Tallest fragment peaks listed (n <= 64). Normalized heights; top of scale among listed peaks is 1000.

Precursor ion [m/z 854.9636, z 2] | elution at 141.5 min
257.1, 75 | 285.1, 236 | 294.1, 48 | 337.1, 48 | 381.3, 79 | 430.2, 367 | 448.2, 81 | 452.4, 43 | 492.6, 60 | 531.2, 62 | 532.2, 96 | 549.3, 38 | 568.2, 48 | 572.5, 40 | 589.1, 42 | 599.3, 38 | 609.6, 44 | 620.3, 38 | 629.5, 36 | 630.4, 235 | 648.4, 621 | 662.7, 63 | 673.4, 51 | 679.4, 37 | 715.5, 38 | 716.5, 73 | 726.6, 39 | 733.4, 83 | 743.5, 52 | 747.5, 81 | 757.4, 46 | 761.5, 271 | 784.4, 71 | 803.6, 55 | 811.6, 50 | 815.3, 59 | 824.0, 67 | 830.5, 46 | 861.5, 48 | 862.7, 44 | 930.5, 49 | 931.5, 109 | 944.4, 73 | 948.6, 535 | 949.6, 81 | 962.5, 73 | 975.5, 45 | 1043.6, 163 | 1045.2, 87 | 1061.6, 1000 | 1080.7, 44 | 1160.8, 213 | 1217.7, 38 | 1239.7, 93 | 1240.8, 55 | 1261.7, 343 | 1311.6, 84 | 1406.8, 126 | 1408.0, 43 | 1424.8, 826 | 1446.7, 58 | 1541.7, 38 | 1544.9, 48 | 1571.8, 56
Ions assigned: y2 294.1, y3 381.3, y4 452.4, y7 747.5, y8 861.5, y9 948.6, y11 1160.8, y12 1261.7, y13 1424.8, y14 1571.8, b2 285.1, b3 448.2, b4 549.3, b6 761.5, b8 962.5, y9-H2O 930.5, y9-NH3 931.5, y13-H2O 1406.8, b3-H2O 430.2, b4-H2O 531.2, b4-NH3 532.2, b6-H2O 743.5, b7-H2O 830.5, b8-H2O 944.4, b11-H2O 1239.7, b12-NH3 1311.6, b14-H2O 1544.9, a2 257.1, a5 620.3, a6 733.4, y6-H2O or b5-H2O 630.4, y6 or b5 648.4, b9-H2O or y10-H2O 1043.6, y10 or b9 1061.6, y9 M+1 949.6, y13-H2O M+1 1408.0
Likeliest peptide: HFYTVISNVPVASFK (confidence 0.99)
Mods: none
Calculated monoisotopic mass: 1707.8984 Da
Error: +8.3 ppm
Matched intensity: 82%
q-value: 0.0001

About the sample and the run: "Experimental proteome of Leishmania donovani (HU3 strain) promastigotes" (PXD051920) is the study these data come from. Organism: Leishmania donovani. The sample: strain: HU3; material: promastigote cells; time: mid-logarithmic growth phase; medium: RPMI with 10% fetal bovine serum and hemin. For digestion, trypsin was used. Mass spectrometer: LTQ Orbitrap Velos. Fragment m/z values are accurate only to about 0.5.